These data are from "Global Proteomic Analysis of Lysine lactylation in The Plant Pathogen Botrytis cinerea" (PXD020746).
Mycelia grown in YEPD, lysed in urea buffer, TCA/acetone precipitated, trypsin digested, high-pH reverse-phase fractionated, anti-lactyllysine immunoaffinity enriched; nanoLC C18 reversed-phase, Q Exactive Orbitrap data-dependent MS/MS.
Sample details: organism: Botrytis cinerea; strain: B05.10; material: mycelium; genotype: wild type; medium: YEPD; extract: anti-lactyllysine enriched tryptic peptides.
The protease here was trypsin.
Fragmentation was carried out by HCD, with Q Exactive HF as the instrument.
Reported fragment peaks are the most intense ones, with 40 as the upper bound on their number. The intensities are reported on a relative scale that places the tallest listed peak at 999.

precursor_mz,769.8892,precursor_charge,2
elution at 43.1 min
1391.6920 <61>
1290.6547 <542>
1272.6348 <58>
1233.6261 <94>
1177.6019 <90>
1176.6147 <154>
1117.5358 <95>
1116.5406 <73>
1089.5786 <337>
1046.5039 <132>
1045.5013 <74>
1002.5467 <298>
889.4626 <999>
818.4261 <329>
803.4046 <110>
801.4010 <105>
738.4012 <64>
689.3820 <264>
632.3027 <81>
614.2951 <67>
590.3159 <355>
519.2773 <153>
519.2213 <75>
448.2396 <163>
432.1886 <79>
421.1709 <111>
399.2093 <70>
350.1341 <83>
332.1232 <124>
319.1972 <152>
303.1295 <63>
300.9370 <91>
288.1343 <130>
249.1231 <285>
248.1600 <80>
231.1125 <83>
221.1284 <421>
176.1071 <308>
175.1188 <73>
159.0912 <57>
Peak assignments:
248.1600  y2+
319.1972  y3+
448.2396  y4+
519.2773  y5+
590.3159  y6+
689.3820  y7+
818.4261  y8+
889.4626  y9+
1002.5467  y10+
1089.5786  y11+
1176.6147  y12+
1233.6261  y13+
1290.6547  y14+
1391.6920  y15+
249.1231  b2+
801.4010  y8-NH3+
1272.6348  y14-H2O+
231.1125  b2-H2O+
288.1343  b3-H2O+
432.1886  b5-H2O+
519.2213  b6-H2O+
632.3027  b7-H2O+
221.1284  a2+
303.1295  internal-TGGS
Peptide: FTGGSSIAEVAAEATK
Reliability: confident
Could also be: none
Mods: none
Mass error: +0.9 ppm
Matched intensity: 77%
Bond coverage: 14 of 15
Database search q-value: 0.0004
Measured neutral mass: 1537.764 Da
Order not shown by the fragments: T15-K16